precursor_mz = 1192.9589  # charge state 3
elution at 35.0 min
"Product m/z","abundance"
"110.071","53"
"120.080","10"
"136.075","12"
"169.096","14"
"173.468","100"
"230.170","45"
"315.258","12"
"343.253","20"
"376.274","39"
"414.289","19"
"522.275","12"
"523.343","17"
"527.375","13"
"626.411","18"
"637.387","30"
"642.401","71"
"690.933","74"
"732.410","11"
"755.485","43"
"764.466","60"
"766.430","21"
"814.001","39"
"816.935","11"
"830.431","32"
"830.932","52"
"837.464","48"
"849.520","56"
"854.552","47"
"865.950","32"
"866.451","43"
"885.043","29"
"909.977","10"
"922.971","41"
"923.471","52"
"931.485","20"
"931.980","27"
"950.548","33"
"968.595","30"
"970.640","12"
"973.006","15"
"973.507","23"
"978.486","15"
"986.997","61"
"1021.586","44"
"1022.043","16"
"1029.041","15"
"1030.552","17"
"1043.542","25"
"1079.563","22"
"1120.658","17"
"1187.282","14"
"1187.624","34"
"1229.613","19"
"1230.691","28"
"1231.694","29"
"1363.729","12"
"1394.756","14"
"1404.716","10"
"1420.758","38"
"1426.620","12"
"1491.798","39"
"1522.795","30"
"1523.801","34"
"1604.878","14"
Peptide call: (+229.16)-IALDLVNFDYEHANQIAGGDAVALAENFK(+229.16)
Conf.: 0.99
Precursor mass error: -3.3 ppm | Intensity explained: 66% | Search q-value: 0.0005 | Species: Chaetomium thermophilum | Order not shown by the fragments: F8-D9, Y10-E11, G19-A21
Assignments: 376.27: y1, 523.34: y2, 637.39: y3, 766.43: y4, 837.46: y5, 950.55: y6, 1021.59: y7, 1120.66: y8, 1363.73: y11, 1420.76: y12, 1491.80: y13, 1604.88: y14, 343.25: b1, 414.29: b2, 527.38: b3, 642.40: b4, 755.49: b5, 854.55: b6, 968.60: b7, 1230.69: b9, 1522.80: b11, 830.43: b12++, 865.95: b13++, 922.97: b14++, 987.00: b15++, 1043.54: b16++, 978.49: b15-NH3++, 315.26: a1, 1187.28: precursor-NH3+++, 110.07: immonium H, 120.08: immonium F, 136.08: immonium Y, 230.17: cleaved tag, 830.93: b12++ iso1, 866.45: b13++ iso1, 923.47: b14++ iso1, 1187.62: precursor-NH3+++ iso1, 1231.69: b9 iso1, 1523.80: b11 iso1

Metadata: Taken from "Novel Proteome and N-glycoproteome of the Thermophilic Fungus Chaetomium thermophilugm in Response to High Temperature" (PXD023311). Sample species: Thermochaetoides thermophila. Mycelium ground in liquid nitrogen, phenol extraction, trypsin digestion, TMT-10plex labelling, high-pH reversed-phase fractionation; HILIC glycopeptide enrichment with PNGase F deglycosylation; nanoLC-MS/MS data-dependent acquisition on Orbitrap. Conditions of this sample: strain: CGMCC 3.17990; material: mycelium; medium: CCM medium; time: 3 days growth; temperature: 30, 50 and 55 °C mixed in one TMT set; fraction: 5. Protease: trypsin. Instrument and fragmentation method: Q Exactive Plus, HCD.